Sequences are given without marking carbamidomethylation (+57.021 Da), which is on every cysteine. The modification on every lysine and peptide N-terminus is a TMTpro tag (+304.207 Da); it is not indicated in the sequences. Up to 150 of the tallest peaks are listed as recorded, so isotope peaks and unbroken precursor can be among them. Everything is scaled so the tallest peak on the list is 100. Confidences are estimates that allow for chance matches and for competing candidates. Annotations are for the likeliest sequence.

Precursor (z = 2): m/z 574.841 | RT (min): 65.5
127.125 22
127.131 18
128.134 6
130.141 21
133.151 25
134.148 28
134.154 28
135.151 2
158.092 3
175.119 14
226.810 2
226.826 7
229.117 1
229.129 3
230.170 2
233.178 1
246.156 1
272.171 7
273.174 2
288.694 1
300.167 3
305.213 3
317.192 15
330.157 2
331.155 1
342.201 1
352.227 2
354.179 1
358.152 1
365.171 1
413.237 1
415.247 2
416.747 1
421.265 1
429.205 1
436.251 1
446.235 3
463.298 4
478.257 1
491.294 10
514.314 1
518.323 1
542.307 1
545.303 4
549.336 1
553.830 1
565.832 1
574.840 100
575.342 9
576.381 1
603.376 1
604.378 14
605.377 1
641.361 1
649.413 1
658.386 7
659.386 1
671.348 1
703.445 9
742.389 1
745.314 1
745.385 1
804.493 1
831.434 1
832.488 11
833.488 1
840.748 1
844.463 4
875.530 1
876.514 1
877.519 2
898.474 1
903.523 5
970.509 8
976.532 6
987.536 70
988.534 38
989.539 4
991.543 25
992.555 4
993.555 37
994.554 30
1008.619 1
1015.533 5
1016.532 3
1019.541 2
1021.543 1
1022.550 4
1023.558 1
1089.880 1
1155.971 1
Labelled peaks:
127.125,tag reporter
127.131,tag reporter
128.134,tag reporter
130.141,tag reporter
133.151,tag reporter
134.148,tag reporter
134.154,tag reporter
135.151,tag reporter
158.092,y(1)-17
175.119,y(1)
229.129,y(2)-17
246.156,y(2)
300.167,y(3)-17
305.213,tag ion
317.192,y(3)
342.201,internal IVE
413.237,internal IVEA
429.205,y(4)-17
446.235,y(4)
463.298,a(1)
491.294,b(1)
545.303,y(5)
565.832,precursor-18^2
574.840,precursor^2
575.342,precursor^2 13C
604.378,b(2)
605.377,b(2) 13C
641.361,y(6)-17
658.386,y(6)
659.386,y(6) 13C
703.445,b(3)
804.493,a(4)
832.488,b(4)
833.488,b(4) 13C
875.530,a(5)
903.523,b(5)
Candidate: WIVEAAR, probability 99%
Theoretical neutral mass: 1147.6674 Da
Intensity explained: 56%
Bond coverage: 6 of 6
Precursor neutral mass: 1147.667 Da

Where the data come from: The digestion used trypsin. Instrument = Orbitrap Fusion Lumos.